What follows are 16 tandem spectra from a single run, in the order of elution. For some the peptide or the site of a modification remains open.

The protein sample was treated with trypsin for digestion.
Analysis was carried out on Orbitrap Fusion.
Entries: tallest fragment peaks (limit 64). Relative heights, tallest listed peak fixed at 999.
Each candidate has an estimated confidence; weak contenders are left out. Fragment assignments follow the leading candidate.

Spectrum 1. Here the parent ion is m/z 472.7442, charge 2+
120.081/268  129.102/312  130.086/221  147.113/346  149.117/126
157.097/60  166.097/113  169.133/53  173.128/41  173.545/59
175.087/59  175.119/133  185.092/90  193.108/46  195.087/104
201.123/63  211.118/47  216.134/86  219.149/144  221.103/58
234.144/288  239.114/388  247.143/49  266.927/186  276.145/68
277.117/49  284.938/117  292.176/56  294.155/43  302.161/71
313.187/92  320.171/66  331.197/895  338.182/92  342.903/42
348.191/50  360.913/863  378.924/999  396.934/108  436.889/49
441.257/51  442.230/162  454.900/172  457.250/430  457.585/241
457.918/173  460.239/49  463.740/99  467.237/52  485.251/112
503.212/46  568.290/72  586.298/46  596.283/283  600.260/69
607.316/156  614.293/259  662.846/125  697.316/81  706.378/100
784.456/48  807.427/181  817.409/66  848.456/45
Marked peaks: y1 +K = 147.113, y3 +P(ox)A = 331.197, y4 +E = 460.239, y6 +VF = 706.378, y7 +T = 807.427, b2 +HT = 239.114, b3 +V = 338.182, b4 +F = 485.251, b5 +E = 614.293, y1-H2O = 129.102, y1-NH3 = 130.086, y2-NH3 = 201.123, y3-H2O = 313.187, y4-H2O = 442.230, b2-H2O = 221.103, b3-H2O = 320.171, b4-H2O = 467.237, b5-H2O = 596.283, a2 = 211.118, a5 = 586.298, precursor-H2O++ = 463.740, internal-TVF = 348.191, imm(F) = 120.081
Possible peptides:
1. HTVFEP(ox)AK, 0.60
Precursor neutral mass: 943.474 Da

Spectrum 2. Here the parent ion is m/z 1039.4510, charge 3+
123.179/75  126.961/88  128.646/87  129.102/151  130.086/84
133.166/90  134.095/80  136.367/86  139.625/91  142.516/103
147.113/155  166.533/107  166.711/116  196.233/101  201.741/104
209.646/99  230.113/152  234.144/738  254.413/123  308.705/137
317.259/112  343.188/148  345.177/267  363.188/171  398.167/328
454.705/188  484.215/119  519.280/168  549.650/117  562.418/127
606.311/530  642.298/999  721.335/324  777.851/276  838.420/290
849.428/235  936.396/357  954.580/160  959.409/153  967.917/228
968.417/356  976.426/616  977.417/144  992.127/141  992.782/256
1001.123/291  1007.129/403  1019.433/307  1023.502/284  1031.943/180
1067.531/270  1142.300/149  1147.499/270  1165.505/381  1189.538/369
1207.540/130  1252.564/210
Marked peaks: y1 +K = 147.113, y2 +S = 234.144, y3 +E = 363.188, y5 +GV = 519.280, y6 +S = 606.311, y7 +D = 721.335, y8 +K = 849.428, y12 = 1252.564, y15++ +STN = 777.851, b2 +WR = 343.188, b7 = 936.396, b9 +TQ = 1165.505, y1-H2O = 129.102, y1-NH3 = 130.086, y3-H2O = 345.177, y20-NH3++ = 1031.943, b5-H3PO4 = 642.298, b7-H3PO4 = 838.420, b8-H2O = 1019.433, b9-H3PO4 = 1067.531, b9-H2O = 1147.499, internal-TQ = 230.113, internal-PAND = 398.167
Possible peptides:
1. WRETS(ph)PVTQPANDSTNSSNDKDSGVESK, 0.85
2. WRET(ph)SPVTQPANDSTNSSNDKDSGVESK, 0.10
Precursor mass error: -1.8 ppm; Matched intensity: 55%; Precursor neutral mass: 3115.331 Da

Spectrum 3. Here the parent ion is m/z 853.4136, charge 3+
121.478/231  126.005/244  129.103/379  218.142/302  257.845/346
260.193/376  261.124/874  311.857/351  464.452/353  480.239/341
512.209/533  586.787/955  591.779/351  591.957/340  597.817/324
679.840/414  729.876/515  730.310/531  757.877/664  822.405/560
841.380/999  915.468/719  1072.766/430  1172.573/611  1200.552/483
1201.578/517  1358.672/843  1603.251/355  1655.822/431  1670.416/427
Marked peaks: y8 = 915.468, y13 = 1358.672, y13++ = 679.840, b4 = 512.209, b7 +NSK = 841.380, b10 +PYV = 1200.552, y1-H2O = 129.103, b10-H2O++ = 591.779, a10 = 1172.573
Possible peptides:
1. Q(-nh3)REDNSKPYVPTSASPHTNATFK, 0.20
2. QREDN(-nh3)SKPYVPTSASPHTNATFK, 0.15
Precursor neutral mass: 2557.219 Da

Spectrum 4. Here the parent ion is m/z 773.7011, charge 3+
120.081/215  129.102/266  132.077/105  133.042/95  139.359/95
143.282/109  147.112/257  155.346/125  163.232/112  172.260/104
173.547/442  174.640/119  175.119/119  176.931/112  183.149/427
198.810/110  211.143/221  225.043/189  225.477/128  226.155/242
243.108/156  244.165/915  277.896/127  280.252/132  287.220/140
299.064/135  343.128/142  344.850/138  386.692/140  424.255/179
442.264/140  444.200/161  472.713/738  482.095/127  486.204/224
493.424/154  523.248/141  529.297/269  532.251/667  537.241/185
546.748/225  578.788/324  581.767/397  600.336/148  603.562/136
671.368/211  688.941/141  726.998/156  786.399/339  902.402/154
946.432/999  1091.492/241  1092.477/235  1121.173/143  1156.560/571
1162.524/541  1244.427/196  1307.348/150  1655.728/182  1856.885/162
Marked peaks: y1 +K = 147.112, y2 +P = 244.165, y4 +PT = 442.264, y5 +S = 529.297, y6 +A = 600.336, y7 +A = 671.368, y8 +D = 786.399, y9 +C(cam) = 946.432, y11 +PL = 1156.560, y11++ = 578.788, b7++ = 386.692, b8++ +N(deam) = 444.200, b9++ +G = 472.713, b10 +F = 1091.492, b11 +A = 1162.524, b11++ = 581.767, y1-H2O = 129.102, y2-H2O = 226.155, y4-H2O = 424.255, b10-H2O++ = 537.241, internal-PL-CO = 183.149, internal-PL = 211.143, internal-PLC(cam)D = 486.204, imm(F) = 120.081, imm(C(cam)) = 133.042
Possible peptides:
1. SPLHEHAN(deam)GFAPLC(cam)DAASPTPK selected as M+1, 0.90
Matched intensity: 59%; Precursor neutral mass: 2318.081 Da (M+1 peak)

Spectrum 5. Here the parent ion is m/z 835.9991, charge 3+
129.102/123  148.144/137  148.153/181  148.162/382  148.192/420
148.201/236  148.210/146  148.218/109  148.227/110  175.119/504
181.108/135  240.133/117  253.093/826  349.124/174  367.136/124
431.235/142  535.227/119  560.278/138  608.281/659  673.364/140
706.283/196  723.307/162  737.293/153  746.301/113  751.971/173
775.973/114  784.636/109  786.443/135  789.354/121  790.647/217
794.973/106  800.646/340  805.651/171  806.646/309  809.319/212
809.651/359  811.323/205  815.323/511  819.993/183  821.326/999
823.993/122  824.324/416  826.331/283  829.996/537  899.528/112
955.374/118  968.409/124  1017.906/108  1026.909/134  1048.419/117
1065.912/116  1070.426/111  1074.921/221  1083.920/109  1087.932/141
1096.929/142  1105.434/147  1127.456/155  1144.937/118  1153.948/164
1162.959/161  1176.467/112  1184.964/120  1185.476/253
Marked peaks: no ion series assigned
Possible peptides: no reliable match
Precursor neutral mass: 2504.975 Da

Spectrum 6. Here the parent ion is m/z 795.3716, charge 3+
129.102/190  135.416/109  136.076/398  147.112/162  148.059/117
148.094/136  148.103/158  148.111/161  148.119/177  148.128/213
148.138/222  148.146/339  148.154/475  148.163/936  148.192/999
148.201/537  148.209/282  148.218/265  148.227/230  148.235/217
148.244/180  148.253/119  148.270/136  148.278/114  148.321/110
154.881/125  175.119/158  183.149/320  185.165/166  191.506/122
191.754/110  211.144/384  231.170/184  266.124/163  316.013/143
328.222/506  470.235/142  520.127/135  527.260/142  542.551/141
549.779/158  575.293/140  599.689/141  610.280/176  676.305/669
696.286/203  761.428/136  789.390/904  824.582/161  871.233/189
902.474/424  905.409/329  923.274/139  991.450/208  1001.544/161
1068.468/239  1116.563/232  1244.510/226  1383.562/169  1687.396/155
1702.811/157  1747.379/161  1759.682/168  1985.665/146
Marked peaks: y1 +K = 147.112, y8 = 905.409, y9 +Y = 1068.468, y12 +DEA = 1383.562, b5 = 676.305, b6 +I = 789.390, b7 +L = 902.474, b8 +V = 1001.544, b9 +D = 1116.563, y1-H2O = 129.102, b9-H2O++ = 549.779, imm(Y) = 136.076
Possible peptides:
1. RFEENILVDEAYTN(-nh3)YGQPDK, 0.20
2. RFEENILVDEAYTNYGQ(-nh3)PDK, 0.15
Precursor neutral mass: 2383.093 Da

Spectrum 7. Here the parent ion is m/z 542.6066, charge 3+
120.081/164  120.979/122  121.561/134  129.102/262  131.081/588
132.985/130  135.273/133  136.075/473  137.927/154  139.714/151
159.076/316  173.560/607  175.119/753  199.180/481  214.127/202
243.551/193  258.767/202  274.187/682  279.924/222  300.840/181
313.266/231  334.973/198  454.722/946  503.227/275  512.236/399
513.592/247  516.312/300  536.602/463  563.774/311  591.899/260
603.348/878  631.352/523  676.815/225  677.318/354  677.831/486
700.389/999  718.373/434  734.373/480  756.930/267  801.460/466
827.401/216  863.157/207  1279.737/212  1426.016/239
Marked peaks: y1 +R = 175.119, y2 +V = 274.187, y4 +LE = 516.312, y5 +S = 603.348, y6 +D = 718.373, y9++ +LE(ca)K = 563.774, y11++ +LD = 677.831, y12++ +L = 734.373, y13+++ +A = 513.592, b2 +SA = 159.076, b8++ = 454.722, b9++ +D = 512.236, b12++ +SLE = 676.815, b9-H2O++ = 503.227, a2 = 131.081, precursor-H2O+++ = 536.602, b12++ isotope = 677.318
Possible peptides:
1. SALLDLEKDSLEVR and a calcium ion in place of two protons (+37.947 Da), position not fixed by the fragments, 0.90
Precursor neutral mass: 1624.798 Da

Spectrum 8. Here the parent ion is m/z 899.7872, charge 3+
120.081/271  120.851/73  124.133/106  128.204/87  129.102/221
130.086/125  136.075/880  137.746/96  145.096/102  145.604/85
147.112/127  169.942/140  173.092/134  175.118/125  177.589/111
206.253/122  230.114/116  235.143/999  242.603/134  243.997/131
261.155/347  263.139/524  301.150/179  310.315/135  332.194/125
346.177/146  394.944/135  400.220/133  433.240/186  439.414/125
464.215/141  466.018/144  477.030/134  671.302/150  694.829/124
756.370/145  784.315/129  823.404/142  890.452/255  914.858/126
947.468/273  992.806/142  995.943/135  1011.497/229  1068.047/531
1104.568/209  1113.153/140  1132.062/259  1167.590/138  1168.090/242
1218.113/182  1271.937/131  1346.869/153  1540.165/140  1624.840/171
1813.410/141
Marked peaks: y1 +K = 147.112, y2 +N = 261.155, y3 +A = 332.194, y4 +T = 433.240, y18++ = 1011.497, y19++ +L = 1068.047, y21++ +GA = 1132.062, y22++ +A = 1167.590, y23++ +T = 1218.113, b2 +VY = 263.139, y1-H2O = 129.102, y1-NH3 = 130.086, b3-H2O = 346.177, a2 = 235.143, internal-TA-CO = 145.096, internal-TA = 173.092, internal-TAG = 230.114, internal-TAGA = 301.150, imm(F) = 120.081, imm(Y) = 136.075, y22++ isotope = 1168.090
Possible peptides:
1. VYTAGALADVQMRPAANSLM(cam)FTANK, 0.30
Precursor neutral mass: 2696.340 Da

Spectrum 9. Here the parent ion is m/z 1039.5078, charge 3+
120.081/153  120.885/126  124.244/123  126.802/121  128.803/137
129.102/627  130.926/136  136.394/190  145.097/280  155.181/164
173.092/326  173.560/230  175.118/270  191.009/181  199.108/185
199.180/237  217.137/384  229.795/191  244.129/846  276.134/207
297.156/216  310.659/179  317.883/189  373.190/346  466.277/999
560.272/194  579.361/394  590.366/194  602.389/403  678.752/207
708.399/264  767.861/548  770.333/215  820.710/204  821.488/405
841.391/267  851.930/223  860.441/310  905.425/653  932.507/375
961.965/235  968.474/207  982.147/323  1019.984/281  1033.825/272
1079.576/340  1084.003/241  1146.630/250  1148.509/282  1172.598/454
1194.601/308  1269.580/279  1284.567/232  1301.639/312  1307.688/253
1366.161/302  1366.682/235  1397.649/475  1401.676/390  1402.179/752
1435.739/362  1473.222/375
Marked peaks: no ion series assigned
Possible peptides: unidentified
Precursor neutral mass: 3115.502 Da

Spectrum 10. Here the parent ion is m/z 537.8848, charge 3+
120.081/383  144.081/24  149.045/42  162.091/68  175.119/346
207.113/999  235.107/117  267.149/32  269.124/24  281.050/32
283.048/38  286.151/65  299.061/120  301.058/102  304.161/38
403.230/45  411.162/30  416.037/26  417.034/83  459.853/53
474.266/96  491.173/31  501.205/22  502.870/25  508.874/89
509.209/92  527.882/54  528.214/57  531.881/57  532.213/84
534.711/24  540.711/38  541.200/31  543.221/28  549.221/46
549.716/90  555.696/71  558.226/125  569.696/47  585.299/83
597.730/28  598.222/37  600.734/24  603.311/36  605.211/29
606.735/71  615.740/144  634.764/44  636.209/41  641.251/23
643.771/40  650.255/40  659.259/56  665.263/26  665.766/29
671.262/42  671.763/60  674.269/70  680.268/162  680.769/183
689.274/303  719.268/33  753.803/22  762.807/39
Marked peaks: y1 +R = 175.119, y2 +E = 304.161, y3 +V = 403.230, y4 +A = 474.266, y5 +E(ca) = 641.251, y8++ +ISC(cam) = 501.205, y9++ +N = 558.226, y10++ +D = 615.740, y11++ +F = 689.274, y11+++ = 459.853, y12++ +F = 762.807, y12+++ = 508.874, b2 +SF = 235.107, y2-H2O = 286.151, y9-H2O++ = 549.221, y9-NH3++ = 549.716, y10-H2O++ = 606.735, y11-H2O++ = 680.268, y12-H2O++ = 753.803, a2 = 207.113, precursor-H2O+++ = 531.881, precursor-NH3+++ = 532.213, imm(F) = 120.081, y12+++ isotope = 509.209, y11-H2O++ isotope = 680.769
Possible peptides:
1. SFFDNISC(cam)EAVER with a calcium ion in place of two protons (+37.947 Da) (unlocalised), 0.90
Precursor neutral mass: 1610.633 Da

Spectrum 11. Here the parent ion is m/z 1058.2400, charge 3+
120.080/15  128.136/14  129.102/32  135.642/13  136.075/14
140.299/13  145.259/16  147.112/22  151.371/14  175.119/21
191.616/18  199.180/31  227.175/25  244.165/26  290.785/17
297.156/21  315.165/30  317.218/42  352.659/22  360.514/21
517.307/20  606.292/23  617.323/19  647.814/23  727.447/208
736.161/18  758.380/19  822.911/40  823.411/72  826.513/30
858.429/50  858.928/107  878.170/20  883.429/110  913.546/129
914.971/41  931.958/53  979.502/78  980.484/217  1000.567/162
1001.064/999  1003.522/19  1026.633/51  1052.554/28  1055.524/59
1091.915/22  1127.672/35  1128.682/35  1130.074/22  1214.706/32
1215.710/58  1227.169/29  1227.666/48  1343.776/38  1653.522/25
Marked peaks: y1 +R = 175.119, y5 = 517.307, y7 +PL = 727.447, y8 +V = 826.513, y9 +S = 913.546, y10 +L = 1026.633, y11 +T = 1127.672, y12 +S = 1214.706, y13 +Q(deam) = 1343.776, y23++ = 1227.169, b3 +VTN = 315.165, b5 +YQ = 606.292, b14++ = 822.911, b15++ +A = 858.429, b16++ +L = 914.971, b17++ +Q(deam) = 979.502, b20++ +STL = 1130.074, b3-H2O = 297.156, imm(F) = 120.080, imm(Y) = 136.075, b14++ isotope = 823.411, b15++ isotope = 858.928, y11 isotope = 1128.682, y12 isotope = 1215.710, y23++ isotope = 1227.666
Possible peptides:
1. VTNYQLHFRPTDTAALQ(deam)STLSVPLGVVSR selected as M+1, 0.45
2. VTNYQLHFRPTDTAALQSTLSVPLGVVSR selected as M+2, 0.40
Precursor neutral mass: 3171.698 Da (M+1 peak)

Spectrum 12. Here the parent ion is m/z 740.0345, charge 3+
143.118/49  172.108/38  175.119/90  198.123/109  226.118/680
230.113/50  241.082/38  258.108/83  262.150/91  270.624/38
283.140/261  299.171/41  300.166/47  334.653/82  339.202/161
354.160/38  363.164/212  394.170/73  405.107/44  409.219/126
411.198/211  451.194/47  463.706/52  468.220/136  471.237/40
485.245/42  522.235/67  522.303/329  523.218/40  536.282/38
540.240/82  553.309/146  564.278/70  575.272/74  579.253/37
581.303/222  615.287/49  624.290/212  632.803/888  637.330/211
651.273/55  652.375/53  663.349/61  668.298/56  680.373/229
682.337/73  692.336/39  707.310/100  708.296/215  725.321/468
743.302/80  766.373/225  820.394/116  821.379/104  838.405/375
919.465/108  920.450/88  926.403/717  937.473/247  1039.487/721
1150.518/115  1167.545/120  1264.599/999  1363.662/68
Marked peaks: y1 +R = 175.119, y2 +S = 262.150, b2 +QP = 226.118, b7 = 725.321, b7-H2O = 707.310, b7-NH3 = 708.296, a2 = 198.123
Possible peptides:
1. QPM(ox)PPGTRPKEPSRSYESR selected as M+2, 0.20
2. QPMPP(ox)GTRPKEPSRSYESR selected as M+2, 0.10
Precursor neutral mass: 2217.082 Da (M+2 peak)

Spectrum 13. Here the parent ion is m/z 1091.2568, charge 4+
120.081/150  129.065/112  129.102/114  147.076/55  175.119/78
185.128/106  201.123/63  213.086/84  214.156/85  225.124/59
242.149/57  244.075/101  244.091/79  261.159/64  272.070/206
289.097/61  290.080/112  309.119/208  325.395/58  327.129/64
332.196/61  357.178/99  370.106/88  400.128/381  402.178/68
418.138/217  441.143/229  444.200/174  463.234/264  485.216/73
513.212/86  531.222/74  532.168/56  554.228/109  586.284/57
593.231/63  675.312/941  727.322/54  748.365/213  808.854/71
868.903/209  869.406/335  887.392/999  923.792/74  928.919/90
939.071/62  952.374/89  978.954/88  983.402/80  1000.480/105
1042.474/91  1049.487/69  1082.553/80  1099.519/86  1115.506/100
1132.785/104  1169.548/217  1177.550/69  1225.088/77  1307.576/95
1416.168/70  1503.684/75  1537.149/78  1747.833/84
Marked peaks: y4 = 463.234, y6 +PD = 675.312, y8 +PD = 887.392, y8++ = 444.200, y9 +I = 1000.480, y10 +D = 1115.506, y15 = 1747.833, b2 +EC(cam) = 290.080, b3 +Q = 418.138, b4 +I = 531.222, y1-H2O = 129.102, b2-H2O = 272.070, b3-H2O = 400.128, b4-H2O = 513.212, internal-PD = 213.086, internal-QI-CO = 214.156, internal-QI = 242.149, internal-NE = 244.091, internal-FL = 261.159, internal-C(cam)Q = 289.097, internal-LQD = 357.178, internal-C(cam)QI = 402.178, internal-PFFLQD = 748.365, imm(F) = 120.081
Possible peptides:
1. EC(cam)QIQLQGNEQRPDAADFNHYVPFFLQDIPDPDGC(cam)VK selected as M+1, 0.85
Matched intensity: 55%; Precursor neutral mass: 4360.998 Da (M+1 peak)

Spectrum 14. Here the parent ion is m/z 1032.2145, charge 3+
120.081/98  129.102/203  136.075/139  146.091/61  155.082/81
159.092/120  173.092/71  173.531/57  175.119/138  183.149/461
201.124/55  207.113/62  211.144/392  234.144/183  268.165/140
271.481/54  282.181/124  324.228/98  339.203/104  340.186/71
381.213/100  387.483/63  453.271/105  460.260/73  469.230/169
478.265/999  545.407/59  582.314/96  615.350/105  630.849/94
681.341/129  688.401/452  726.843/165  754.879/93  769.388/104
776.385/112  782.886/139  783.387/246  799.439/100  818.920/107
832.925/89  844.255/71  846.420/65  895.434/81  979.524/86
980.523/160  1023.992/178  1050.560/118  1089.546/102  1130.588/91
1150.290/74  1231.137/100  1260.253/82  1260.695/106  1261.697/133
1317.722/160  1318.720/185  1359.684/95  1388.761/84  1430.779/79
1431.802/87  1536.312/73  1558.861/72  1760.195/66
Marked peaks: y2 +SK = 234.144, y3 +F = 381.213, y4 +P = 478.265, y6 +PI = 688.401, y8 +YQ = 979.524, y9 +A = 1050.560, y11 +PL = 1260.695, y11++ = 630.849, y12 +G = 1317.722, b2 +LP = 211.144, b3 +I = 324.228, b4 +E = 453.271, b5 +E = 582.314, b15++ = 782.886, y1-H2O = 129.102, y4-H2O = 460.260, y7-NH3 = 799.439, b12-H2O++ = 681.341, b22-H2O++ = 1130.588, a2 = 183.149, internal-GP = 155.082, internal-AT = 173.092, internal-LGP = 268.165, internal-PLA = 282.181, internal-QPI = 339.203, internal-PIE = 340.186, internal-PIEE = 469.230, imm(F) = 120.081, imm(Y) = 136.075, b15++ isotope = 783.387, y8 isotope = 980.523, y11 isotope = 1261.697, y12 isotope = 1318.720
Possible peptides:
1. LPIEEPYLHDATAGGVLGPLAYQPIPFSK selected as M+1, 0.99
Matched intensity: 68%; Precursor neutral mass: 3093.622 Da (M+1 peak)

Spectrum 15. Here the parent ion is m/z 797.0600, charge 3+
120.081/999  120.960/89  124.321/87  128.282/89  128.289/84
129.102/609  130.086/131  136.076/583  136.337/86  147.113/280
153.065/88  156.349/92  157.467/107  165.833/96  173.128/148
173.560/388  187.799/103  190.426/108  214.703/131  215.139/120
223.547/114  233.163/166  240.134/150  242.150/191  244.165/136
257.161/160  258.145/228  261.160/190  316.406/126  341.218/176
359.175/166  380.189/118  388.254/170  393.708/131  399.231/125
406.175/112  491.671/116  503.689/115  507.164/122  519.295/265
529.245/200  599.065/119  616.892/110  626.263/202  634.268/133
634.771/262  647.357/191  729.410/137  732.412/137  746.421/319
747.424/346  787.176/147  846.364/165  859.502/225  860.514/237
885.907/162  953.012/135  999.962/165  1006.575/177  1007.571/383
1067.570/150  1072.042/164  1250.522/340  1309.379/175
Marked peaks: y1 +K = 147.113, y3 +LQ = 388.254, y4 +M = 519.295, y5 +Q = 647.357, y6 +V = 746.421, y7 +I = 859.502, y8 +F = 1006.575, b5 = 529.245, b8 +TTD = 846.364, y1-H2O = 129.102, y1-NH3 = 130.086, y2-H2O = 257.161, y2-NH3 = 258.145, internal-IVQ = 341.218, internal-VQM = 359.175, imm(F) = 120.081, imm(Y) = 136.076, y6 isotope = 747.424, y8 isotope = 1007.571
Possible peptides:
1. MPQATTTDYGN(deam)SLFIVQMLQK selected as M+2, 0.90
Matched intensity: 47%; Precursor neutral mass: 2388.158 Da (M+2 peak)

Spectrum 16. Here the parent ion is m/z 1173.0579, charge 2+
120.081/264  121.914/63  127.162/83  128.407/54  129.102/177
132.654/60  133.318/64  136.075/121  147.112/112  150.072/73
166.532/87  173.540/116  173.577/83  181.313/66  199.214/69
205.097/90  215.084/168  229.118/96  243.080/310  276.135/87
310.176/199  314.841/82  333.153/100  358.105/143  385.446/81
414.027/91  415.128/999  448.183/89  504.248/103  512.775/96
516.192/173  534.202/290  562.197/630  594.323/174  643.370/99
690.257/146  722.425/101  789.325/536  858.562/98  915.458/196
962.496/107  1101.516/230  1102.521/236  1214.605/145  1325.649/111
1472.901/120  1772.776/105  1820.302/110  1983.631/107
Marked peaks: y1 +K = 147.112, y2 +Y = 310.176, y5 +GQV = 594.323, y8 +GTY = 915.458, y10 +GE = 1101.516, y11 +I = 1214.605, b2 +C(pyrocam)V = 243.080, b3 +D = 358.105, b4 +G = 415.128, b5 +F = 562.197, b6 +Q = 690.257, b7 +V = 789.325, y1-H2O = 129.102, y12-NH3 = 1325.649, a2 = 215.084, a5 = 534.202, internal-GF = 205.097, internal-FQ = 276.135, internal-GFQ = 333.153, internal-DGFQ = 448.183, imm(F) = 120.081, imm(Y) = 136.075, y10 isotope = 1102.521
Possible peptides:
1. C(pyrocam)VDGFQVITQIGEGTYGQVYK, 0.75
Precursor neutral mass: 2344.101 Da